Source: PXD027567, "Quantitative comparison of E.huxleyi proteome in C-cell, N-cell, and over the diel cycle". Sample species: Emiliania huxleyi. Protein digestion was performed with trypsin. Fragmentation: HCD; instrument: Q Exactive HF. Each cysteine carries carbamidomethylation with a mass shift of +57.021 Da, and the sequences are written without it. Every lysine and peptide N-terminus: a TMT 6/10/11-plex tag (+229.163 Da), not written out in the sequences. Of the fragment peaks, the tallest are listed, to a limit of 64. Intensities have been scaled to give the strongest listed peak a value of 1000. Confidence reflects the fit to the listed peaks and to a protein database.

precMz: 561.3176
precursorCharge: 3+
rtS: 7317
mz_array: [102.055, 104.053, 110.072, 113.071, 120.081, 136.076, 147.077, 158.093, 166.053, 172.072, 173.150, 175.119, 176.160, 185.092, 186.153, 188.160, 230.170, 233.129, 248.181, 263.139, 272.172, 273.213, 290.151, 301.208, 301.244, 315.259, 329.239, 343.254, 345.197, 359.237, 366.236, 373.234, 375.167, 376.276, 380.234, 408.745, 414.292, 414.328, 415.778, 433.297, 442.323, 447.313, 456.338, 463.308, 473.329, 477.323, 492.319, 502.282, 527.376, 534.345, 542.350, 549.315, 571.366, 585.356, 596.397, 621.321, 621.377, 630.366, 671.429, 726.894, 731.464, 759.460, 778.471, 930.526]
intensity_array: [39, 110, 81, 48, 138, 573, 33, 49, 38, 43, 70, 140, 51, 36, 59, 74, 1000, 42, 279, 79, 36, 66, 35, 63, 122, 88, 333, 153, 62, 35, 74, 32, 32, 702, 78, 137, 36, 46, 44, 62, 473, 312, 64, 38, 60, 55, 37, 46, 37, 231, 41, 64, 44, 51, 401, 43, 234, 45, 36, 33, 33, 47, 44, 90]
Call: VIPGYGGGMSSAK
Reliability: confident
Mods: only the fixed ones; Formula: C69[13C]8H126N16[15N]2O21S; Theoretical neutral mass: 1680.9275 Da; Error: +2.1 ppm; Share of listed intensity explained: 62%; Backbone bonds with an ion: 9 of 12; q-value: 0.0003; Protein: Enoyl-ACP reductase (EMIHUDRAFT_462385, R1DPI9); Position in protein: 229-241; Measured neutral mass: 1680.931 Da; Residues the ladder does not order: P3-G4
Interpreted peaks: 104.05 = imm. M; 136.08 = imm. Y; 172.07 = GGG internal; 230.17 = whole tag; 301.24 = a1; 329.24 = b1; 375.17 = PGYG internal; 376.28 = y1; 414.33 = a2; 442.32 = b2; 447.31 = y2; 534.35 = y3; 596.40 = b4; 621.38 = y4; 731.46 = a5; 759.46 = b5; 930.53 = b8